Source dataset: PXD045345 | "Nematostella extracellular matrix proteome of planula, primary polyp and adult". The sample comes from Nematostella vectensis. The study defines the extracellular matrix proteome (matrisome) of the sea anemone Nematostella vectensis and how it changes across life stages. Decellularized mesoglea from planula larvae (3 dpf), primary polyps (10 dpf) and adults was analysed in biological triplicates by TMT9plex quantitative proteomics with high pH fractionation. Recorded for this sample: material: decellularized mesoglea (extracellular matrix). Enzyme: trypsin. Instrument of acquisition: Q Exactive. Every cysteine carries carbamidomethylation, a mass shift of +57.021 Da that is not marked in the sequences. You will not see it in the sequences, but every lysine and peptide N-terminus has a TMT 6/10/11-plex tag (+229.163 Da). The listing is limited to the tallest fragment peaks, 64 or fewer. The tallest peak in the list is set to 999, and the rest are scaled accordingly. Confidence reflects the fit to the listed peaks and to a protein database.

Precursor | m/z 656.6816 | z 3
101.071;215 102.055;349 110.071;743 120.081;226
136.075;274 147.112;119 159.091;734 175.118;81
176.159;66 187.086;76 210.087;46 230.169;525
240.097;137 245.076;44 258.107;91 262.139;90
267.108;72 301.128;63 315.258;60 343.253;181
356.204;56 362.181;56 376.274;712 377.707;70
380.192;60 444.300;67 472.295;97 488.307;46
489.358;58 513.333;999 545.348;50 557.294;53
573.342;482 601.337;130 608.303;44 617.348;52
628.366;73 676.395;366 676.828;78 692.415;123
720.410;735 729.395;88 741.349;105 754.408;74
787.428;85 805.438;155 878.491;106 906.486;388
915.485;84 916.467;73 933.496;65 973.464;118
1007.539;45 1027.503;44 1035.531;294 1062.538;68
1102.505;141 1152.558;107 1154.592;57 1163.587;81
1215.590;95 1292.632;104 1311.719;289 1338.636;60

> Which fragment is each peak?
376.274 y1 +K, 513.333 y2 +H, 676.395 y3 +Y, 805.438 y4 +E, 933.496 y5 +Q, 1062.538 y6 +E, 343.253 b1 +L, 444.300 b2 +T, 573.342 b3 +E, 720.410 b4 +F, 906.486 b5 +W, 1035.531 b6 +E, 1163.587 b7 +Q, 1292.632 b8 +E, 787.428 y4-18, 915.485 y5-18, 916.467 y5-17, 315.258 a1, 545.348 a3, 692.415 a4, 878.491 a5, 1007.539 a6, 240.097 EQ-18 internal, 258.107 EQ internal, 301.128 YH internal, 101.071 imm Q, 102.055 imm E, 110.071 imm H, 120.081 imm F, 136.075 imm Y, 159.091 imm W, 230.169 intact tag

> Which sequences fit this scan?
LTEFWEQEYHK, confident

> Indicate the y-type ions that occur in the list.
y1, y2, y3, y4, y5 and y6.

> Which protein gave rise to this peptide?
Cysteine--tRNA ligase, cytoplasmic (NEMVEDRAFT_v1g159064, A7RID2), residues 203 to 213.

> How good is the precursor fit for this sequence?
Theory gives m/z 656.6804; the error is then +1.8 ppm.

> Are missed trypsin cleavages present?
Zero missed sites.